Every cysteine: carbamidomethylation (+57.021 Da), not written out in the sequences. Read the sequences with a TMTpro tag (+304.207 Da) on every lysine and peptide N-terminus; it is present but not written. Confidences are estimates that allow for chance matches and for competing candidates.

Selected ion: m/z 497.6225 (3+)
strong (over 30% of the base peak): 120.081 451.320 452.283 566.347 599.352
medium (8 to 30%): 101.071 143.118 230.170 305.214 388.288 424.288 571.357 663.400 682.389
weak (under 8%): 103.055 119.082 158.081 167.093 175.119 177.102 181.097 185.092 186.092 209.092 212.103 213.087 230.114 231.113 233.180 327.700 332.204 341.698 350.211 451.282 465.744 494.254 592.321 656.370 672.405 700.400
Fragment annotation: 451.320 is y1 +K; 566.347 is y2 +D; 663.400 is y3 +P; 332.204 is y3++; 452.283 is b1 +F; 599.352 is b2 +F; 700.400 is b3 +T; 682.389 is b3-H2O; 424.288 is a1; 571.357 is a2; 672.405 is a3; 185.092 is int(PD-CO); 212.103 is int(TQ-H2O); 213.087 is int(PD); 230.114 is int(TQ); 101.071 is immonium Q; 120.081 is immonium F; 305.214 is cleaved tag
Top candidate: FFTQPDK
Estimated confidence: 98%
Modified residues: only the fixed ones
Chemical formula: C58[13C]14H109N11[15N]4O18
Error: +2.0 ppm
Explained intensity: 81%
Cleavages seen: 6 of 6
Protein match: Sister chromatid cohesion protein PDS5 homolog B (PDS5B, Q9NTI5)
Residues whose order the peaks leave open: none

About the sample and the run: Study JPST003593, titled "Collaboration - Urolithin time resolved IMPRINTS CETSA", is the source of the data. Species: Homo sapiens. The sample: strain: HEK293; material: cells; fraction: 18. Peptides were generated by digestion with trypsin. Data were collected with HCD fragmentation on Q Exactive.